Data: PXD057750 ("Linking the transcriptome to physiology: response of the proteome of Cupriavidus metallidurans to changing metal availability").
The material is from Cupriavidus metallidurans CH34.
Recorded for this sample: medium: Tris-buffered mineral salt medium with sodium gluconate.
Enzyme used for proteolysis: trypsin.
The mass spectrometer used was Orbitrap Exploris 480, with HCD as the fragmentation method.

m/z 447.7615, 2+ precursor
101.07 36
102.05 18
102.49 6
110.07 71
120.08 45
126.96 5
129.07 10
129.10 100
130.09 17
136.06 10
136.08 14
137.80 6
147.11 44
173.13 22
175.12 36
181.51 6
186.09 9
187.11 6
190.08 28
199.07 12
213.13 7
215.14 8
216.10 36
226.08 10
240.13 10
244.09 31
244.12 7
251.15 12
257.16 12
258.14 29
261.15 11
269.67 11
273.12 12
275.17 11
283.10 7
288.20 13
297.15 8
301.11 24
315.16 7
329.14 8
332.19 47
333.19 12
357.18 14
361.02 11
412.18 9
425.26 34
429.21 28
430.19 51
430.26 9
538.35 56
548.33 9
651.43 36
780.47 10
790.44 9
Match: NEILHIR - firm
PTMs: none
Theoretical neutral mass: 893.5083 Da
Precursor mass error: +0.2 ppm
Bonds covered: 6 of 6
Neutral mass: 893.508 Da
Specificity: one end was not made by the enzyme
Stretches of unproven order: none
Ion assignments:
175.12	y1
288.20	y2
425.26	y3
538.35	y4
269.67	y4^2+
651.43	y5
780.47	y6
244.09	b2
357.18	b3
226.08	b2-H2O
216.10	a2
102.05	Imm-E
110.07	Imm-H